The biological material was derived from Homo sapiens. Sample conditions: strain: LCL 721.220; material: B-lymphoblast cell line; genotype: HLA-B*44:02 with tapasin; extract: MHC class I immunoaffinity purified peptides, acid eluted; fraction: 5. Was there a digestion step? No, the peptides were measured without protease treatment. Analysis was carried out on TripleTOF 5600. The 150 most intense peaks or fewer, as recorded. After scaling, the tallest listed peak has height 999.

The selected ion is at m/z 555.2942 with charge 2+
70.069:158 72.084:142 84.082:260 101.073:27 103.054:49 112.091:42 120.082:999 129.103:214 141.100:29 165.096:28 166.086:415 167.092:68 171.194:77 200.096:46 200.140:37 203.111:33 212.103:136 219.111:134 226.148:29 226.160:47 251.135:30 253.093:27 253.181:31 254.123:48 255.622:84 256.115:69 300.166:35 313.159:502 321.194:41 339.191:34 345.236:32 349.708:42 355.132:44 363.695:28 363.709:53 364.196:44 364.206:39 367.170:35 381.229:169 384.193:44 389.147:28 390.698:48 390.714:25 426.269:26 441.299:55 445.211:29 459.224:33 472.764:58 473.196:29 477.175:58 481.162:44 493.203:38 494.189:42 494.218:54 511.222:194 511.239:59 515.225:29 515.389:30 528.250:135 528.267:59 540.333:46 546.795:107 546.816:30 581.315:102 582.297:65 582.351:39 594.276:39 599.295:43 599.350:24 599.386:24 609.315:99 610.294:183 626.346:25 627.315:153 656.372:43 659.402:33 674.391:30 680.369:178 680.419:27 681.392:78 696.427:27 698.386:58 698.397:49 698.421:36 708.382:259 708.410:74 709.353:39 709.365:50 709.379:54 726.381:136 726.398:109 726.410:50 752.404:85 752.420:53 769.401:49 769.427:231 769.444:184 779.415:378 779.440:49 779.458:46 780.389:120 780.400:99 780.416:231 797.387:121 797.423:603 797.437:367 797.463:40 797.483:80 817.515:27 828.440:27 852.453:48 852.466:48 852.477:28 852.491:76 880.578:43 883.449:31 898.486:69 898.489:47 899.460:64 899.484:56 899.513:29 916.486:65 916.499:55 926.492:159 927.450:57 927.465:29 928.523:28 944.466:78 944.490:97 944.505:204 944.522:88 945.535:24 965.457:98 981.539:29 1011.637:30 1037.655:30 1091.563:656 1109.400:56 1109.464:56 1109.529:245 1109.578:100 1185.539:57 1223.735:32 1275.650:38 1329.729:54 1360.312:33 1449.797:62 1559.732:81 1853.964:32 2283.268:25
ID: QENRVVAFF, 0.99
Formula: C51H76N14O14; Theoretical neutral mass: 1108.5665 Da; Error: +6.6 ppm; Intensity explained: 39%; Bond coverage: 6 of 8; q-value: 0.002; Protein: Methyltransferase-like protein 25B (METTL25B, Q96FB5); Residues: 402-410; Taxon: Homo sapiens; Order not shown by the fragments: Q1-E2, N3-R4
What each peak is: 166.09 y1, 313.16 y2, 384.19 y3, 852.47 y7, 528.25 b4, 627.32 b5, 726.38 b6, 363.70 b6(2+), 797.42 b7, 944.49 b8, 511.22 b4-NH3, 255.62 b4-H2O(2+), 256.12 b4-NH3(2+), 609.32 b5-H2O, 610.29 b5-NH3, 708.38 b6-H2O, 709.37 b6-NH3, 779.42 b7-H2O, 780.40 b7-NH3, 390.70 b7-NH3(2+), 926.49 b8-H2O, 927.45 b8-NH3, 698.39 a6, 769.43 a7, 916.50 a8, 219.11 internal AF, 120.08 imm(F)